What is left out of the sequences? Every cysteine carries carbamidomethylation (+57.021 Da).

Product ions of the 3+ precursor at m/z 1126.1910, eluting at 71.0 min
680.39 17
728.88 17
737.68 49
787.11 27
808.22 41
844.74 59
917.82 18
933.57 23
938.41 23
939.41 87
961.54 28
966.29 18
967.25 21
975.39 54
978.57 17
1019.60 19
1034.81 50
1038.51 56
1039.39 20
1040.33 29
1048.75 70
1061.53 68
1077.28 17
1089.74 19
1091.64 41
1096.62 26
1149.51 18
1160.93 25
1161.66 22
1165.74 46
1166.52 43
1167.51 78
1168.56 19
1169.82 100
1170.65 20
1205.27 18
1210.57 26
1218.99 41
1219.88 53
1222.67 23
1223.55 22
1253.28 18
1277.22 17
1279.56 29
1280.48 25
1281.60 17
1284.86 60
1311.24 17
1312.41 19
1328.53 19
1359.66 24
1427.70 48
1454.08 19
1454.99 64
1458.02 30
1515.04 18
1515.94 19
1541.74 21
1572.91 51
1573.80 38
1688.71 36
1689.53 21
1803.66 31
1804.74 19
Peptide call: GRFPLYNLGFGHNVDFN[Deamidated]FLEVMSMENN[Deamidated]GR (confidence 30%); GRFPLYNLGFGHN[Deamidated]VDFNFLEVMSMENN[Deamidated]GR (confidence 30%); GRFPLYNLGFGHNVDFNFLEVMSMEN[Deamidated]NGR as its M+1 isotope (confidence 15%); GRFPLYNLGFGHNVDFN[Deamidated]FLEVMSMEN[Deamidated]NGR (confidence 10%)
Protein's organism: Homo sapiens
Marked peaks (top candidate): 939.41 (y8+), 1167.51 (y10+), 844.74 (b15++), 1038.51 (y9+), 975.39 (b17++), 1219.88 (b21++), 1572.91 (b14+), 737.68 (b13++ or b19+++), 1427.70 (y12+), 1165.74 (b10+), 808.22 (y7+), 1573.80 (b14+ iso1), 961.54 (b8+), 787.11 (b14++ or y20+++), 1096.62 (b19-H2O++), 1359.66 (b12+), 933.57 (a8+), 1222.67 (b11+), 1223.55 (b11+ iso1), 1039.39 (y9+ iso1), 1515.94 (b26++), 1168.56 (y10+ iso1), 1149.51 (y10-H2O+), 680.39 (b12++)

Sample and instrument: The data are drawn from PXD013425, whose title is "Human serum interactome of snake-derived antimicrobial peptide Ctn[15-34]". In terms of species, the sample is from Homo sapiens. Affinity-purified serum proteins reduced (DTT), alkylated (iodoacetamide), trypsin-digested in solution, desalted on UltraMicroSpin columns, analysed by LC-MS/MS on an LTQ-Orbitrap Velos Pro. The peptides result from digestion with trypsin. Instrument: LTQ Orbitrap Velos; fragmentation: CID. Fragment tolerance: 0.5 m/z.